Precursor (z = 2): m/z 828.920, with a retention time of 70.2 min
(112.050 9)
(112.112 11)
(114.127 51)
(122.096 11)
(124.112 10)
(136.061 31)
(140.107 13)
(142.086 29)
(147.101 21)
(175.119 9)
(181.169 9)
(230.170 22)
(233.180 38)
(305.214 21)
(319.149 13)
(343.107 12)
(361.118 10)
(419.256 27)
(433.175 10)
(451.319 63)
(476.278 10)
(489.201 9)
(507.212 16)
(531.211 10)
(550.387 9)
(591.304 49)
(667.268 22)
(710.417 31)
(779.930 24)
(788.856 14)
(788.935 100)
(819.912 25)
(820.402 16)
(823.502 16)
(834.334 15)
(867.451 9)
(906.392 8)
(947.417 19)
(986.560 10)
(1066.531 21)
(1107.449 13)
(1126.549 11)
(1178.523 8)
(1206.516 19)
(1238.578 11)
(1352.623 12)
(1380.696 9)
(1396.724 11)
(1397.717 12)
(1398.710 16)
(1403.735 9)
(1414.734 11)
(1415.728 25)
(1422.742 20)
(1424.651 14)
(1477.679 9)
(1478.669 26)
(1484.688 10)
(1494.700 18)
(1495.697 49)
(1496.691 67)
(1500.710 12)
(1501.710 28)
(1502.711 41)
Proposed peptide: (tmtpro)-NGDY(ph)LC(cam)VK(tmtpro) (99%)
Modified residues: a TMTpro tag on the N-terminus, phosphorylation on Y4, carbamidomethylation on C6 and a TMTpro tag on K8
Elemental formula: C57[13C]14H116N13[15N]4O23PS
Theoretical neutral mass: 1655.8239 Da
Intensity explained: 30%
Species: Homo sapiens
Order taken from the database: none
Ion assignments: 451.319 -> y1, 550.387 -> y2, 710.417 -> y3, 823.502 -> y4, 1066.531 -> y5, 1238.578 -> y7, 419.256 -> b1, 476.278 -> b2, 591.304 -> b3, 834.334 -> b4, 947.417 -> b5, 1107.449 -> b6, 1206.516 -> b7, 1178.523 -> a7, 779.930 -> prec-H3PO4^2, 819.912 -> prec-H2O^2, 820.402 -> prec-NH3^2, 305.214 -> cleaved tag

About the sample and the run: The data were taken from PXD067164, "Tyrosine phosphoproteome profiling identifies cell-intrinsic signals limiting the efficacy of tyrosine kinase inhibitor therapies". Sample from Homo sapiens. Conditions of this sample: material: cultured cancer cells; medium: RPMI-1640 with 10% FBS; extract: phosphotyrosine peptide immunoprecipitation then Fe-NTA enrichment. Peptides were produced with trypsin as the protease. Recorded with HCD fragmentation (instrument: Orbitrap Exploris 480).